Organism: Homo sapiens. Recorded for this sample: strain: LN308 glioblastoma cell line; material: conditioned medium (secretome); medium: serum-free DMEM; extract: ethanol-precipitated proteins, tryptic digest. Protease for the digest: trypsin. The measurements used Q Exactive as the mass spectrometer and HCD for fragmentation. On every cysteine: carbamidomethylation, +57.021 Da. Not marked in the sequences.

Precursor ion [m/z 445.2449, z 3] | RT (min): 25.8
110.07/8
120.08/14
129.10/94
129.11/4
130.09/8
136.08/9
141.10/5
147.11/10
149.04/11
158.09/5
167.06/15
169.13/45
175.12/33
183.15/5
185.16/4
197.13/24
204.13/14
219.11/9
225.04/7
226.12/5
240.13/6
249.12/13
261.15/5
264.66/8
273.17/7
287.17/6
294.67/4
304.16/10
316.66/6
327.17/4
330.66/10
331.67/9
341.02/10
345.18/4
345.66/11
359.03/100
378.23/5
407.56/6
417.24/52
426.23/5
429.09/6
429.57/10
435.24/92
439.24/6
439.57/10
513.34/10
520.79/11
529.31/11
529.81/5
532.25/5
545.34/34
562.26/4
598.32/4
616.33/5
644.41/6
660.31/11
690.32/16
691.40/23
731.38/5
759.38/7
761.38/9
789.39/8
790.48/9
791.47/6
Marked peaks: 175.12 y1 +R, 304.16 y2 +E, 417.24 y3 +I, 545.34 y4 +K, 273.17 y4++, 644.41 y5 +V, 529.31 y8++ +REQ, 407.56 y9+++ +Y, 562.26 b4, 690.32 b5 +Q, 345.66 b5++, 789.39 b6 +V, 158.09 y1-NH3, 264.66 y4-NH3++, 378.23 y6-NH3++, 520.79 y8-NH3++, 249.12 a2, 439.24 prec-H2O+++, 439.57 prec-NH3+++, 136.08 immonium Y
Putative peptide: [+26.0157]-SYREQVKIER
Estimated probability: 75%